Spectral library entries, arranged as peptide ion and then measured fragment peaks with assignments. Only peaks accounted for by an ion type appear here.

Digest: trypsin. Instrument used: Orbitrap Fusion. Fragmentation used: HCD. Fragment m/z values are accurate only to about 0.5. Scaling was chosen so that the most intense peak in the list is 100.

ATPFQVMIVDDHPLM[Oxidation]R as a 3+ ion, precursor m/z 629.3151
```
145.1	35 a_2
173.2	41 b_2
175.1	54 y_1
242.1	32 a_3
392.8	28 y_6^2
450.4	18 y_7^2
499.5	18 y_8^2
532.2	47 y_4
571.9	100 y_14^3
621.6	43 y_10^2
671.4	61 y_11^2
726.6	47 b_13^2
735.5	46 y_12^2
784.4	21 y_6
857.5	29 y_14^2
899.3	28 y_7
998.4	27 y_8
1102.4	40 b_10
1111.5	19 y_9
1242.5	24 y_10
1243.5	16 y_10 iso1
```
Conf.: fairly high